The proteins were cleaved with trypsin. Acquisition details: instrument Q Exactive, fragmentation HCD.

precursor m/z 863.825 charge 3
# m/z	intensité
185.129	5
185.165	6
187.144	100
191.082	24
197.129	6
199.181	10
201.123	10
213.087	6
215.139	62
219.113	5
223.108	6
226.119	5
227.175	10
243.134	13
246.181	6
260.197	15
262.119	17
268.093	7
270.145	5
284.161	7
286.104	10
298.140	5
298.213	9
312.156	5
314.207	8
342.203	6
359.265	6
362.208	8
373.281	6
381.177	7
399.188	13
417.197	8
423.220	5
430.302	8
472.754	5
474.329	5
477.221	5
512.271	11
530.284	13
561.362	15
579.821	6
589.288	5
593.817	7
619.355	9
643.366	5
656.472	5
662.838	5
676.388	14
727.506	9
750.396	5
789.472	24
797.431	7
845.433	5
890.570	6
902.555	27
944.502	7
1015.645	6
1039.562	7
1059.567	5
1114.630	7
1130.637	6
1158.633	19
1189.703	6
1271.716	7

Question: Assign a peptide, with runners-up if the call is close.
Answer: {"TIFPFRPEAVIESSLIIDSTILK": "secure"}

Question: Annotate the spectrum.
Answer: 260.20 [y2], 373.28 [y3], 187.14 [y3^2], 474.33 [y4], 561.36 [y5], 676.39 [y6], 789.47 [y7], 902.56 [y8], 1015.65 [y9], 1189.70 [y11], 1114.63 [y20^2], 215.14 [b2], 362.21 [b3], 1059.57 [b9], 530.28 [b9^2], 1158.63 [b10], 579.82 [b10^2], 1271.72 [b11], 197.13 [b2-H2O], 1130.64 [a10], 199.18 [int LI-CO], 201.12 [int SL], 227.18 [int LI], 243.13 [int IE], 298.14 [int PEA], 314.21 [int SLI], 342.20 [int VIE], 417.20 [int IESS]

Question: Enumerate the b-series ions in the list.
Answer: b2, b3, b9, b10 and b11.

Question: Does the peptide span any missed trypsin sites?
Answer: None present.